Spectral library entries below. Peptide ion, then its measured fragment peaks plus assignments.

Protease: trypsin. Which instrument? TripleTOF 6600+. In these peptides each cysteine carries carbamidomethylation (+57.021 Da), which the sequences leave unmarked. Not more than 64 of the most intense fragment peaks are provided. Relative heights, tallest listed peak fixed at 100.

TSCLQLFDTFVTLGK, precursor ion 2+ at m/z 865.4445
m/z 133.045 intensidad 67,
m/z 246.132 intensidad 33,
m/z 349.116 intensidad 33 b_3,
m/z 371.195 intensidad 33,
m/z 402.180 intensidad 33 internal CLQ,
m/z 418.268 intensidad 33 y_4,
m/z 549.200 intensidad 17,
m/z 549.260 intensidad 17,
m/z 572.266 intensidad 33,
m/z 593.204 intensidad 33,
m/z 613.349 intensidad 17,
m/z 613.388 intensidad 17,
m/z 664.393 intensidad 33 y_6,
m/z 771.398 intensidad 33 y_13²⁺,
m/z 801.300 intensidad 17,
m/z 880.421 intensidad 17,
m/z 880.473 intensidad 33 y_8,
m/z 1027.537 intensidad 83 y_9,
m/z 1083.980 intensidad 33,
m/z 1140.621 intensidad 51 y_10,
m/z 1141.632 intensidad 83,
m/z 1251.594 intensidad 17,
m/z 1251.667 intensidad 50 y_11-NH3,
m/z 1262.600 intensidad 33,
m/z 1268.714 intensidad 100,
m/z 1269.682 intensidad 17,
m/z 1269.737 intensidad 17,
m/z 1439.748 intensidad 14,
m/z 1477.786 intensidad 15,
m/z 1601.481 intensidad 17
Estimated confidence: 0.99